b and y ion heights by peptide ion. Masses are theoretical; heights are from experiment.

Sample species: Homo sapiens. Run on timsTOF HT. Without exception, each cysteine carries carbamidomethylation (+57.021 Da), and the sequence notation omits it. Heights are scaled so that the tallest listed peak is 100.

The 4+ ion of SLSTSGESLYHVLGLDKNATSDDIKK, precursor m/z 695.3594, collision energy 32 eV
388.29  70 y3
496.26  50 y9++
618.35  35 y5
705.38  38 y6
772.90  100 b15++
806.43  35 y7
959.01  26 y17++
1195.61  39 y22++

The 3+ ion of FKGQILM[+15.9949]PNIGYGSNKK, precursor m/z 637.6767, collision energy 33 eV
276.17  87 b2
333.19  37 b3
533.30  26 y5
539.29  57 y10++
574.33  43 b5
579.82  31 b10++
669.35  23 y12++
687.42  30 b6
696.37  27 y6
753.39  100 y7
789.92  82 y14++
818.43  40 y15++
834.45  17 b7
866.47  16 y8
1077.57  47 y10

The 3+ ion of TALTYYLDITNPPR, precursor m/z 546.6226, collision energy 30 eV
483.27  60 y4
584.32  41 y5
697.40  100 y6
812.43  35 y7
1088.57  51 y9

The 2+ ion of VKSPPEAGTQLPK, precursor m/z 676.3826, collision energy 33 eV
228.17  27 b2
244.17  100 y2
315.20  21 b3
586.36  36 y5
643.38  20 y6
714.41  35 y7
766.41  24 b8
843.46  27 y8
940.51  15 y9
1037.56  18 y10
1124.59  54 y11

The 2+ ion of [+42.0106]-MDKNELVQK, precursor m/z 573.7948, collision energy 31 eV
275.17  89 y2
374.24  57 y3
487.32  77 y4
616.37  93 y5
660.27  44 b5
730.41  100 y6
773.35  61 b6
858.50  44 y7
872.42  82 b7
973.53  64 y8
1000.48  58 b8